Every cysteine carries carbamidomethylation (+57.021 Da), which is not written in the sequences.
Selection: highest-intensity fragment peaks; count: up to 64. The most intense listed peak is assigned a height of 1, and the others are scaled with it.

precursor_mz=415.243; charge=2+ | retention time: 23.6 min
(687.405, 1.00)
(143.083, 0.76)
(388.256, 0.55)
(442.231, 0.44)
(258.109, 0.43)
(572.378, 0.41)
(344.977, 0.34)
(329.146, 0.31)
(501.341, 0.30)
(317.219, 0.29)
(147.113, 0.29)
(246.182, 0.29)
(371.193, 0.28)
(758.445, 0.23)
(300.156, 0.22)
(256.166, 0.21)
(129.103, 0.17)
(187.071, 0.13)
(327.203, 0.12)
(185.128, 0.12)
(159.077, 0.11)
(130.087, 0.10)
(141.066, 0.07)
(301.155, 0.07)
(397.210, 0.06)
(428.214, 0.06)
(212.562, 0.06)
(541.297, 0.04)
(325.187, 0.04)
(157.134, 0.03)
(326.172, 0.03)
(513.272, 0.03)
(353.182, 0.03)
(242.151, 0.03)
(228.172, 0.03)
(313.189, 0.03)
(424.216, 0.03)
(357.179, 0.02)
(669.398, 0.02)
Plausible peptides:
* AADAIAAVK, probability 99%
Mods: none; Formula: C36H64N10O12; Backbone bonds with an ion: 8 of 8; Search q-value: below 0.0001; Protein's organism: Brucella abortus; Observed mass: 828.471 Da; Stretches of unproven order: none
Peak annotations:
129.103  y1-H2O
130.087  y1-NH3
143.083  b2
147.113  y1
157.134  AI-CO internal
159.077  AD-CO internal
185.128  AI internal
187.071  AD internal
228.172  y2-H2O
242.151  AAV internal
246.182  y2
256.166  AIA internal
258.109  b3
300.156  DAI internal
317.219  y3
327.203  AIAA internal
329.146  b4
371.193  ADAI internal
388.256  y4
424.216  b5-H2O
442.231  b5
501.341  y5
513.272  b6
572.378  y6
669.398  y7-H2O
687.405  y7
758.445  y8

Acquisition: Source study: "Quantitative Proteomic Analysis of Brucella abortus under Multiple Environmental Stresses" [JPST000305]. The biological source of the sample is Brucella abortus. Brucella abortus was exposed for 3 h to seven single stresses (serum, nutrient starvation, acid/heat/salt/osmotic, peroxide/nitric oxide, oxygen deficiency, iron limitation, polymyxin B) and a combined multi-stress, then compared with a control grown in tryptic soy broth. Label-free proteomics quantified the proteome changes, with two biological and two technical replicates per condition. Conditions of this sample: strain: 104-M; material: cells. Digestion protease: trypsin. Note that the instrument was Q Exactive.